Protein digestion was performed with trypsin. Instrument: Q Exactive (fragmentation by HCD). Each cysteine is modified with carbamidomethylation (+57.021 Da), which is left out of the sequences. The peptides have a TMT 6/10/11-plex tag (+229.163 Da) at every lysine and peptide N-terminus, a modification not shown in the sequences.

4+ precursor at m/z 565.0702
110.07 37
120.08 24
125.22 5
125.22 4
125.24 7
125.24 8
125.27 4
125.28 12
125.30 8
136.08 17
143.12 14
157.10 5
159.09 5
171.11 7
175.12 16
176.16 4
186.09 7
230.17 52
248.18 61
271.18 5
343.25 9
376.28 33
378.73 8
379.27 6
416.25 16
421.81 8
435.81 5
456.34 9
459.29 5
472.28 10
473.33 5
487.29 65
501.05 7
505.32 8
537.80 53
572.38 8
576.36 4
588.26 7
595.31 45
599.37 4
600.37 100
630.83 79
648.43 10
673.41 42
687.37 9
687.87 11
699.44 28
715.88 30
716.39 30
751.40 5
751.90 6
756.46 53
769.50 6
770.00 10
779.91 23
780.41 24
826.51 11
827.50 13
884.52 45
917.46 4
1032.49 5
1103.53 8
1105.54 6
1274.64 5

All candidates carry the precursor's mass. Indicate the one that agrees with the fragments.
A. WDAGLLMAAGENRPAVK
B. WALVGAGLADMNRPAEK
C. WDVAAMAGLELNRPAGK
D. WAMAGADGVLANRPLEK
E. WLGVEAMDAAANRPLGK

Pick B, WALVGAGLADMNRPAEK. For the b and y ions, the match counts are 2 for A, 19 for B, 2 for C, 4 for D and 2 for E.

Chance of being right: 99%
Peak assignments:
* 143.12 = int GL-28
* 157.10 = int VG
* 159.09 = imm. W
* 171.11 = int GL
* 186.09 = int GAG
* 230.17 = cleaved tag
* 376.28 = y1
* 416.25 = b1
* 459.29 = a2
* 472.28 = y6^2
* 487.29 = b2
* 505.32 = y2
* 537.80 = y7^2
* 572.38 = a3
* 576.36 = y3
* 595.31 = y8^2
* 600.37 = b3
* 630.83 = y9^2
* 673.41 = y4
* 687.37 = y10^2
* 687.87 = y10^2+i
* 699.44 = b4
* 715.88 = y11^2
* 716.39 = y11^2+i
* 751.40 = y12^2
* 751.90 = y12^2+i
* 756.46 = b5
* 779.91 = y13^2
* 780.41 = y13^2+i
* 827.50 = b6
* 884.52 = b7